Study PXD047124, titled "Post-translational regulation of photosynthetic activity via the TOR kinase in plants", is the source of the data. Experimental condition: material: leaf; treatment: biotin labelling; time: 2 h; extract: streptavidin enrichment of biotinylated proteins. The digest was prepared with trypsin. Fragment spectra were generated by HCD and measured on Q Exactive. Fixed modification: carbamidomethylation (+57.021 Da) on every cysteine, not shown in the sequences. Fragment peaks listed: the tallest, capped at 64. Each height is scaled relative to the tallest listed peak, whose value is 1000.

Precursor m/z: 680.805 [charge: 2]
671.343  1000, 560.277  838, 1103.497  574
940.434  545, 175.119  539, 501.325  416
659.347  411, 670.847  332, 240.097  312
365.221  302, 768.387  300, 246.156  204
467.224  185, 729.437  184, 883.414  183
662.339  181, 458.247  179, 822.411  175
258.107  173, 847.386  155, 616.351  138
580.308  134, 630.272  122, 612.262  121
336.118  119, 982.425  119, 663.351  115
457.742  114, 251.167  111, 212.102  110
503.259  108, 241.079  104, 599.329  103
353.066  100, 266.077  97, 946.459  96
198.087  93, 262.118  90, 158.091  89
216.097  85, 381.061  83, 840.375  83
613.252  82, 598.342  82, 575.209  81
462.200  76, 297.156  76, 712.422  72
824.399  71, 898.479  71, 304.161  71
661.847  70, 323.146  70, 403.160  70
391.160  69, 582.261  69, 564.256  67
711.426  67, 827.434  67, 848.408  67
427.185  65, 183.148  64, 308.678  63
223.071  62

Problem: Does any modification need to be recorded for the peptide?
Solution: No modification to report.

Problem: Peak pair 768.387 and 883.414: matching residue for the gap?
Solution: It works out to 115.027, which fits aspartate (D) (residue mass 115.027).

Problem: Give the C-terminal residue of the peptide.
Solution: Arginine, written R.

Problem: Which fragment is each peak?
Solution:
* 175.119 = y1
* 304.161 = y2
* 467.224 = y3
* 580.308 = y4
* 768.387 = y6
* 883.414 = y7
* 940.434 = y8
* 1103.497 = y9
* 258.107 = b2
* 158.091 = y1-NH3
* 663.351 = y5-H2O
* 240.097 = b2-H2O
* 241.079 = b2-NH3
* 403.160 = b3-H2O
* 575.209 = b5-H2O
* 336.118 = int(YGD)

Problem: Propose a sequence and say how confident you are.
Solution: EQYGDSTIYER (0.99)

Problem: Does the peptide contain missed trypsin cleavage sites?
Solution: No.

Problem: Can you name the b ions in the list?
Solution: b2.

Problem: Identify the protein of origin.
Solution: Protein-ribulosamine 3-kinase, chloroplastic (LOC104230356, A0A1U7WNB6, Nicotiana sylvestris), residues 214 to 224 (shared; other genes: 2).